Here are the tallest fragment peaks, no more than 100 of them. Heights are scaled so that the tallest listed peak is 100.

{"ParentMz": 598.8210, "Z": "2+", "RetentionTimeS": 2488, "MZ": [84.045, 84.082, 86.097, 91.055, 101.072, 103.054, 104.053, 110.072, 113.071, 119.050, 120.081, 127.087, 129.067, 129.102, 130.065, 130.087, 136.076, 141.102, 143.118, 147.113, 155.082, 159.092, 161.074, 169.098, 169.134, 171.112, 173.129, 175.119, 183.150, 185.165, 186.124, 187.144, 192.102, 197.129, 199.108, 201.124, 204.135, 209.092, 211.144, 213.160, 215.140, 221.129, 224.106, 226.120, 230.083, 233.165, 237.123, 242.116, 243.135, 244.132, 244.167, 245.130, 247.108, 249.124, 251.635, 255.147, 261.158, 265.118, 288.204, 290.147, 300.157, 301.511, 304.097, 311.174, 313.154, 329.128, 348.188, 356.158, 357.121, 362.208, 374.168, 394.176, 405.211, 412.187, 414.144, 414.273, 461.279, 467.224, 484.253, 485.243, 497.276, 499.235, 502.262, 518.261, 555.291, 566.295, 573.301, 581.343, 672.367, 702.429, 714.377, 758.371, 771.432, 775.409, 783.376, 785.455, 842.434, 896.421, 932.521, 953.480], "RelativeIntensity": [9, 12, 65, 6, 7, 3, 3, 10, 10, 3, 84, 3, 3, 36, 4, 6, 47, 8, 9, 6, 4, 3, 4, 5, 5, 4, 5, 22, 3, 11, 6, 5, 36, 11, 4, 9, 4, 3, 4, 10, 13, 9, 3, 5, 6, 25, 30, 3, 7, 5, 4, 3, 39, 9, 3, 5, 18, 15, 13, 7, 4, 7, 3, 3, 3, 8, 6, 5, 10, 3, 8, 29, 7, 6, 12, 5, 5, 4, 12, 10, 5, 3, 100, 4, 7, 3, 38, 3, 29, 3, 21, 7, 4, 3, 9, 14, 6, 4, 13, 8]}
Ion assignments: 147.11 is y(1) +K, 261.16 is y(2) +N, 348.19 is y(3) +S, 405.21 is y(4) +G, 502.26 is y(5) +P, 251.64 is y(5) 2+, 573.30 is y(6) +A, 672.37 is y(7) +V, 785.46 is y(8) +I, 932.52 is y(9) +F, 265.12 is b(2) +YT, 412.19 is b(3) +F, 129.10 is y(1)-H2O, 130.09 is y(1)-NH3, 244.13 is y(2)-NH3, 484.25 is y(5)-H2O, 555.29 is y(6)-H2O, 247.11 is b(2)-H2O, 394.18 is b(3)-H2O, 237.12 is a(2), 127.09 is internal-PG-CO, 141.10 is internal-AP-CO, 143.12 is internal-VA-CO, 155.08 is internal-PG, 169.10 is internal-AP, 171.11 is internal-VA, 185.17 is internal-IV-CO, 213.16 is internal-IV, 221.13 is internal-TF-CO, 226.12 is internal-APG, 242.12 is internal-PGS, 249.12 is internal-TF, 313.15 is internal-APGS, 356.16 is internal-PGSN, 362.21 is internal-TFI, 461.28 is internal-TFIV, 84.08 is immonium K-NH3, 86.10 is immonium L/I, 120.08 is immonium F, 136.08 is immonium Y
First choice: YTFIVAPGSNK (confidence 0.99)
Modifications: none | Theoretical neutral mass: 1195.6237 Da | Precursor error: +3.1 ppm | Intensity explained: 63% | Source protein: Large ribosomal subunit protein uL23 (rplW, A0ABY6IDU2) | Residues: 36-46 | Organism: Streptomyces peucetius | Measured neutral mass: 1195.627 Da

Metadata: The material is from Streptomyces peucetius subsp. caesius. Enzymatic digestion was performed using trypsin. Setup: Q Exactive HF, HCD.